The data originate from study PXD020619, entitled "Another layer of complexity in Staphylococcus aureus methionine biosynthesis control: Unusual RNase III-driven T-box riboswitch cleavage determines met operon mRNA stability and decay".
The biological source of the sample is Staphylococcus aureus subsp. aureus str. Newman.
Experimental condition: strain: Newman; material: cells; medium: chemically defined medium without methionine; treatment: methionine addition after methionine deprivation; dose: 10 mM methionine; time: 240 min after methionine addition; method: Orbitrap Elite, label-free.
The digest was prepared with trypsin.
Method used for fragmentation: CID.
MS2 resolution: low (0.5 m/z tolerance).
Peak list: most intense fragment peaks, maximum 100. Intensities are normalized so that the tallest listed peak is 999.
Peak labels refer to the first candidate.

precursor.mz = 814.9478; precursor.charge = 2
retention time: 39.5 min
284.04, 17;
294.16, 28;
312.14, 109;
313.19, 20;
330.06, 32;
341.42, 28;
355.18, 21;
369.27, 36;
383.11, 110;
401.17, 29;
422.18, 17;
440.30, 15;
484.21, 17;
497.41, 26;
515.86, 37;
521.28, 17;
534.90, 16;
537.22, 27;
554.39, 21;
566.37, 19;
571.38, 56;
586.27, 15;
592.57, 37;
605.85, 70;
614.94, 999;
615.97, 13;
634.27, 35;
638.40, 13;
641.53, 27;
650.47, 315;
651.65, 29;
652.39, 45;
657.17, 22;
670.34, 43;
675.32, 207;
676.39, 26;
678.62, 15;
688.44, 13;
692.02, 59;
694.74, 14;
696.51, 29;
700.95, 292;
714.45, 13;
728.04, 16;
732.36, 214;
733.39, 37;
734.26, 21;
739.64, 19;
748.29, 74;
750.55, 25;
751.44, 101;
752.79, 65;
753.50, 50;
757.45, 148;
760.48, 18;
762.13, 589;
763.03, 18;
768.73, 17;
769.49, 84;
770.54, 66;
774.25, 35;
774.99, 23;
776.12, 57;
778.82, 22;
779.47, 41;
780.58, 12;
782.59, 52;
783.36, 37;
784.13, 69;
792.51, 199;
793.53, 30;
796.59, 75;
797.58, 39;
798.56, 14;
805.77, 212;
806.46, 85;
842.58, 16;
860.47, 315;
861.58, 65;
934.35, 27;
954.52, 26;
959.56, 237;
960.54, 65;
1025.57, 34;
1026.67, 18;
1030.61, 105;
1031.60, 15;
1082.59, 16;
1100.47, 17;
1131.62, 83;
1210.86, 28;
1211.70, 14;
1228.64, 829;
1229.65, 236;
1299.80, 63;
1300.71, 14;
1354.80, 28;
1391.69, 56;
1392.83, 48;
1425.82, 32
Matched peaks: no assignments
Match: not identified
Precursor neutral mass: 1627.881 Da